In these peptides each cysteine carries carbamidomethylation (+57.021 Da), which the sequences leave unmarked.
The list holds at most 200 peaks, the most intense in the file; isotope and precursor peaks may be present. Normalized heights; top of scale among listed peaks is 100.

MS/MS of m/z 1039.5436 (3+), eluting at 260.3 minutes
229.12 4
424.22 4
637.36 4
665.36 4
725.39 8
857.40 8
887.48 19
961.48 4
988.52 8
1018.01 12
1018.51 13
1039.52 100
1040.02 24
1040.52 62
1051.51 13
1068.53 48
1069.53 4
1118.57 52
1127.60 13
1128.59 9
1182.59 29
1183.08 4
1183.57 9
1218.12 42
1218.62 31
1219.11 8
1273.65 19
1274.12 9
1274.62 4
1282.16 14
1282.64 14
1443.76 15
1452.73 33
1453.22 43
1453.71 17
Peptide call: VIGGNLQAEVTLYADEGLSADLGKLGDELR
Est. probability: 0.90
Modified residues: none; Theoretical neutral mass: 3115.6037 Da; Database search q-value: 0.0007; Protein match: Isoleucine--tRNA ligase (ileS, Q88Q92); Species: Pseudomonas putida; Residues whose order the peaks leave open: V1-I2, G3-L6, E9-V10, Y13-E16, G17-L18, S19-L22, G23-R30
Annotated peaks:
229.12  int. EV
424.22  b5-NH3
665.36  b7-NH3
887.48  y8
961.48  y18^2+
1018.01  y19^2+
1018.51  y19^2+ isotope
1068.53  y20^2+
1182.59  y22^2+
1218.12  y23^2+
1218.62  y23^2+ isotope
1219.11  y23^2+ 2nd isotope
1273.65  y12
1282.16  y24^2+
1443.76  y14
1452.73  y28^2+
1453.22  y28^2+ isotope

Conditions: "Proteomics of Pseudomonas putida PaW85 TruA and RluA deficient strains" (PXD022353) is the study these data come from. The analysed material came from Pseudomonas putida KT2440. Sample conditions: strain: PaW85 (KT2440 isogenic); material: whole cells; genotype: wild type; medium: M9 glucose + casamino acids; time: mid-log phase. Protein cleavage by trypsin. Data acquired on LTQ Orbitrap XL.